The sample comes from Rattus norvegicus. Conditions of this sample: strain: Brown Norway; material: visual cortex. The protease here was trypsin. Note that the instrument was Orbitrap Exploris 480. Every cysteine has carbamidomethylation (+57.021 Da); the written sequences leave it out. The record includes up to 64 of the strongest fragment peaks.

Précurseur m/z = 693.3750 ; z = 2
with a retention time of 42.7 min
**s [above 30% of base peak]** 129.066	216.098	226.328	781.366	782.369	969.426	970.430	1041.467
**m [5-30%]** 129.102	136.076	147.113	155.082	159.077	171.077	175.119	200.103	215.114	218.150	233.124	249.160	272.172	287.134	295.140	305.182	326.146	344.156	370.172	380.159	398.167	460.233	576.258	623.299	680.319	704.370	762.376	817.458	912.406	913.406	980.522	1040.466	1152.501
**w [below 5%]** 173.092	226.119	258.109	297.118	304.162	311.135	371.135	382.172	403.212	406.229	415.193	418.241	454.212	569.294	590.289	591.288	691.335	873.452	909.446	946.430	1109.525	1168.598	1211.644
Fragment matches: y1 (147.113); y2 (218.150); y3 (305.182); y4 (406.229); y5 (569.294); b5 (591.288); b6 (704.370); b7 (817.458); b8 (980.522); b10 (1168.598); y1-H2O (129.102); Imm-Y (136.076)
Best hit: RVYGDIIYTSAK
How sure: 0.90
Other possibilities: none
Formula: C63H100N16O19
Calculated mass: 1384.7351 Da
Precursor error: +0.3 ppm
Bonds covered: 7 of 11
Measured neutral mass: 1384.735 Da
Likely co-fragmented peptide: GASQAGMTGYGMPR (2+, m/z 692.31): b2 (129.066); y1 (175.119); b3 (216.098); y2 (272.172); b4 (344.156); y3 (403.212); b5 (415.193); y4 (460.233); y5 (623.299); y6 (680.319); y7 (781.366); y8 (912.406); y9 (969.426); y10 (1040.466)